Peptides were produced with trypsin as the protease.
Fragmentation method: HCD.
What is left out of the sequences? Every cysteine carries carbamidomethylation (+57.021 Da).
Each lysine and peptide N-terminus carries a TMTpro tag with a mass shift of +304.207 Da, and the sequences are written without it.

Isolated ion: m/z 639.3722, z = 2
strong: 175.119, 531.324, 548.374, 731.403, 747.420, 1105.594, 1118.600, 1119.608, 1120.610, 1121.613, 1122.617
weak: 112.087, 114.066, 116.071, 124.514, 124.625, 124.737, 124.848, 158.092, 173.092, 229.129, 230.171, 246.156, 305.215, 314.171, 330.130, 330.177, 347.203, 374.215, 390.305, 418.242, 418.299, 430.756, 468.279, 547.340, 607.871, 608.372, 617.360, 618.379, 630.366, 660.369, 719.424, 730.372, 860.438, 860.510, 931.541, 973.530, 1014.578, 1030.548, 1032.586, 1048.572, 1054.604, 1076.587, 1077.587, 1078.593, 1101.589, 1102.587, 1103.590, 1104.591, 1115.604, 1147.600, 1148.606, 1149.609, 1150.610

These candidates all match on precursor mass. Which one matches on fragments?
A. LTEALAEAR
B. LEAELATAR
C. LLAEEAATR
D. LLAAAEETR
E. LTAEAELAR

Candidate B. Counting the matched b and y ions gives 7 for A, 15 for B, 7 for C, 3 for D and 6 for E.

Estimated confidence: firm, 99%
Ion assignments:
* 112.087 = R-NH3 immonium
* 158.092 = y1-NH3
* 175.119 = y1
* 229.129 = y2-NH3
* 246.156 = y2
* 305.215 = tag ion
* 314.171 = internal AEL
* 330.130 = internal EAE
* 330.177 = y3-NH3
* 347.203 = y3
* 390.305 = a1
* 418.242 = y4
* 418.299 = b1
* 531.324 = y5
* 547.340 = b2
* 618.379 = b3
* 630.366 = p-H2O 2+
* 660.369 = y6
* 719.424 = a4
* 731.403 = y7
* 747.420 = b4
* 860.438 = y8
* 860.510 = b5
* 931.541 = b6
* 1014.578 = b7-H2O
* 1032.586 = b7